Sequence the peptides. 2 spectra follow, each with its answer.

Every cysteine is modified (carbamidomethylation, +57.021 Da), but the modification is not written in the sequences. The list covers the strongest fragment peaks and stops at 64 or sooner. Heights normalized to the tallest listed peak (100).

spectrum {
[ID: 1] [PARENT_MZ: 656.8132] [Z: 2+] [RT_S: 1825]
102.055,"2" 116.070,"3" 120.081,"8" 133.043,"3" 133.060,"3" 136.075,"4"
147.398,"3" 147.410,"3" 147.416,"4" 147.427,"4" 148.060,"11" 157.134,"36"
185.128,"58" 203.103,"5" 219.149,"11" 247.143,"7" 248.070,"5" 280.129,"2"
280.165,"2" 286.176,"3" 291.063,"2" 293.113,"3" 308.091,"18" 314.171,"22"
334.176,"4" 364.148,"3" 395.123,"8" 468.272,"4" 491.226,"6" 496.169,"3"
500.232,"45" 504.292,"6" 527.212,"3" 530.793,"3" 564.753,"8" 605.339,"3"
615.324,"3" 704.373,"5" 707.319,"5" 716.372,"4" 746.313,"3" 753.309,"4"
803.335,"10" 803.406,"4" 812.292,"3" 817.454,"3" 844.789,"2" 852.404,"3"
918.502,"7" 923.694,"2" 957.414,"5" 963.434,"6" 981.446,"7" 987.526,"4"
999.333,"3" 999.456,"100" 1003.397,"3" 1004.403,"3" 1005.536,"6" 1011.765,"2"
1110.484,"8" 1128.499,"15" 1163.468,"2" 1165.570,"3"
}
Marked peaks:
imm. E: 102.055
imm. C(cam): 133.043
y1: 148.060
a2: 157.134
b2: 185.128
internal SC: 248.070
a3: 286.176
y2: 308.091
b3: 314.171
y3: 395.123
y9-H2O++: 491.226
y4: 496.169
y9++: 500.232
internal PVGHI: 504.292
y10++: 564.753
internal PVGHIT: 605.339
b7: 704.373
y6: 746.313
y7: 803.335
b8: 817.454
b9: 918.502
y9-H2O: 981.446
b10-H2O: 987.526
y9: 999.456
b10: 1005.536
y10-H2O: 1110.484
y10: 1128.499
b11: 1165.570
Plausible peptides:
* ALEPVGHITSCE (confidence 0.99)
Calculated mass: 1311.6129 Da | Bonds covered: 9 of 11

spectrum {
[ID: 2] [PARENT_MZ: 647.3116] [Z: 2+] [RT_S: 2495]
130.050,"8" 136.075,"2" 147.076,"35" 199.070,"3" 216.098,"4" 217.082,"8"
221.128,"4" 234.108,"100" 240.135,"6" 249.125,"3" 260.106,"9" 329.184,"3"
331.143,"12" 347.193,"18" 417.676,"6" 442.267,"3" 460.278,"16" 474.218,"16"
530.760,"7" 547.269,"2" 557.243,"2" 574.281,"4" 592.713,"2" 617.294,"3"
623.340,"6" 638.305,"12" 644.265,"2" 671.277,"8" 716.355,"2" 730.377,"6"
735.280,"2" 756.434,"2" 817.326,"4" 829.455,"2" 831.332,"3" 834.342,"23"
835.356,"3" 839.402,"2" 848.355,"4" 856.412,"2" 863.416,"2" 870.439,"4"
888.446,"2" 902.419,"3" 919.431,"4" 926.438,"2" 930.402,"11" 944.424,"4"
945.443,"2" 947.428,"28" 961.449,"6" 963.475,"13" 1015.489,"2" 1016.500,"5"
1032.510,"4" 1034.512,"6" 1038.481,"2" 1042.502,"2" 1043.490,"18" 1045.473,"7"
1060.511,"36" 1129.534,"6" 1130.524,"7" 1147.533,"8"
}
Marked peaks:
y1-NH3: 130.050
imm. Y: 136.075
y1: 147.076
y2-H2O: 216.098
y2-NH3: 217.082
y2: 234.108
b2: 260.106
y3-H2O: 329.184
b3: 331.143
y3: 347.193
y4-H2O: 442.267
y4: 460.278
b5: 557.243
internal PENYL: 617.294
y5: 623.340
parent-H2O++: 638.305
b6: 671.277
internal PENYLL: 730.377
b7-NH3: 817.326
b7: 834.342
a8: 919.431
b8-NH3: 930.402
b8: 947.428
y8: 963.475
y9-H2O: 1016.500
a9: 1032.510
y9: 1034.512
b9-H2O: 1042.502
b9-NH3: 1043.490
b9: 1060.511
b10-H2O: 1129.534
b10-NH3: 1130.524
b10: 1147.533
Plausible peptides:
* VCAPENYLLSQ (confidence 0.99)
Calculated mass: 1292.6071 Da | Bonds covered: 8 of 10

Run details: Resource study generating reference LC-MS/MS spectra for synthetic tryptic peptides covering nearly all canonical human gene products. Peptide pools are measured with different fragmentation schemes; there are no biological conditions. Recorded for this sample: run type: standard. The method of fragmentation was HCD. The sample consists of synthetic peptides.